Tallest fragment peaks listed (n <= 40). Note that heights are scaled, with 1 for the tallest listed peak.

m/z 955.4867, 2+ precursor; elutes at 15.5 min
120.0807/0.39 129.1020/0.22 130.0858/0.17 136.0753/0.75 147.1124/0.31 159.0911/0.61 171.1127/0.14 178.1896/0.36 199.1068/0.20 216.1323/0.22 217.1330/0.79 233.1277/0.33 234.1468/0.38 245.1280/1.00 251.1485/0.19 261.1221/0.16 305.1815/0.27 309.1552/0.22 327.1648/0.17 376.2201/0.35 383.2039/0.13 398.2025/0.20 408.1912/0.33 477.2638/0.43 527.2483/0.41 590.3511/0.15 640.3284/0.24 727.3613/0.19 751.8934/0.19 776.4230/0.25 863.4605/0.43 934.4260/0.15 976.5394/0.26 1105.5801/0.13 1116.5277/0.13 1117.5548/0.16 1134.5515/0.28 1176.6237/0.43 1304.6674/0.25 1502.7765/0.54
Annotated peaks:
120.0807 → F immonium
129.1020 → y1-H2O
130.0858 → y1-NH3
136.0753 → Y immonium
147.1124 → y1
159.0911 → W immonium
171.1127 → int PT-CO
199.1068 → int PT
216.1323 → y2-H2O
217.1330 → a2
233.1277 → int PY-CO
234.1468 → y2
245.1280 → b2
261.1221 → int PY
305.1815 → y3
309.1552 → int PTQ-H2O
327.1648 → int PTQ
376.2201 → y4
398.2025 → int PTQA
408.1912 → b3
477.2638 → y5
527.2483 → int PTQAE
590.3511 → y6
640.3284 → int PTQAEL
751.8934 → y14 2+
776.4230 → y7
863.4605 → y8
934.4260 → b8
976.5394 → y9
1105.5801 → y10
1116.5277 → b10-H2O
1134.5515 → b10
1176.6237 → y11
1304.6674 → y12
1502.7765 → y14
Plausible peptides:
1) FPYPTQAELSWLTAASK	99%
Formula: C90H132N20O26
Theoretical neutral mass: 1908.9622 Da
Error: -1.7 ppm
Matched intensity: 92%
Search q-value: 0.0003

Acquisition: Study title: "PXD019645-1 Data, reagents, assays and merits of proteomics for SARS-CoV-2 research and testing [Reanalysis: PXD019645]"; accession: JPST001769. Digestion enzyme: trypsin. The measurements were made on Orbitrap Fusion Lumos.